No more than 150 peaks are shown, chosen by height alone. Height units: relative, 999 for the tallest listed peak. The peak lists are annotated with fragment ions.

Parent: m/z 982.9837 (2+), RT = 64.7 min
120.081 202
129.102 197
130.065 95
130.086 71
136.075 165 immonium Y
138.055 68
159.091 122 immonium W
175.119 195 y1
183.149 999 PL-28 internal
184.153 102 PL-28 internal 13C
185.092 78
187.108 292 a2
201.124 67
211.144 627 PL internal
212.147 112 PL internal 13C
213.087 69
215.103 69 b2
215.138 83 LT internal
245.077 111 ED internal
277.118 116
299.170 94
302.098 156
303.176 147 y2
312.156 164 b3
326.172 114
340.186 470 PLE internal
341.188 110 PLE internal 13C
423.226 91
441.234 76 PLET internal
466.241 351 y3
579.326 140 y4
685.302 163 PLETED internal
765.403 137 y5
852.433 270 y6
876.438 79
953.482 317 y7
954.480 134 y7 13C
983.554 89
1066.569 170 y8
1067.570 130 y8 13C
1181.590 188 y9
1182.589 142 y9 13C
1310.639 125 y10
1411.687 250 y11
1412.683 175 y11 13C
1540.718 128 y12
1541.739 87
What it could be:
- DVPLETEDLTSWLYQR | 0.99
PTMs: none | Chemical formula: C88H133N21O30 | Calculated monoisotopic mass: 1963.9527 Da | Error: +0.1 ppm | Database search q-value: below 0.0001 | Protein match: Acyl-CoA:lysophosphatidylglycerol acyltransferase 1 (Lpgat1, Q91YX5) | Residues: 291-306 | Measured neutral mass: 1963.953 Da | Specificity: one end was not made by the enzyme

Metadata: The sample comes from Mus musculus. Enzymatic digestion was performed using trypsin. MS2 spectra: HCD, acquired on Q Exactive HF.